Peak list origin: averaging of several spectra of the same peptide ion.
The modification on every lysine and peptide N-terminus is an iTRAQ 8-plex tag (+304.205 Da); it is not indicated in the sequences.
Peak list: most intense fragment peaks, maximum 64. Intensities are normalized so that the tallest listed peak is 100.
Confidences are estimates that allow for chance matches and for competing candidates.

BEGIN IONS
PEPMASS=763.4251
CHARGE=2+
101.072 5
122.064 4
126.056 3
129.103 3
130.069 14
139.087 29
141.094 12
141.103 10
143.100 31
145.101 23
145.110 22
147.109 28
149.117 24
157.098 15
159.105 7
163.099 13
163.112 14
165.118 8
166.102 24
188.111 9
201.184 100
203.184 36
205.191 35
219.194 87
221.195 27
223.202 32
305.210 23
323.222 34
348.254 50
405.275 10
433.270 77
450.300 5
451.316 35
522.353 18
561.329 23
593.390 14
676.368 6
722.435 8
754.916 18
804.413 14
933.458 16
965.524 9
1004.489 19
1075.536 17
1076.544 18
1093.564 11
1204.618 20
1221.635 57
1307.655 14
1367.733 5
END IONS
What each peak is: b1 = 433.270, y1 = 451.316, intact tag = 305.210, b2 = 561.329, b6 = 1004.489, precursor-NH3++ = 754.916, y2 = 522.353, y7-NH3 = 1076.544, b7 = 1075.536, b5 = 933.458, b4 = 804.413, y3 = 593.390, y7 = 1093.564, a1 = 405.275, y6 = 965.524, y4 = 722.435, imm. Q = 101.072
Sequences that fit: {"QQNEEAAK": 0.99}
Mods: only the fixed ones; Molecular formula: C50[13C]14H108N18[15N]2O22; Explained intensity: 29%; Protein: Dihydrolipoyllysine-residue acetyltransferase component of pyruvate dehydrogenase complex (aceF, P06959); Protein positions: 443-450; Organism: Escherichia coli

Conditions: Species sampled: Escherichia coli. Fragmented by HCD.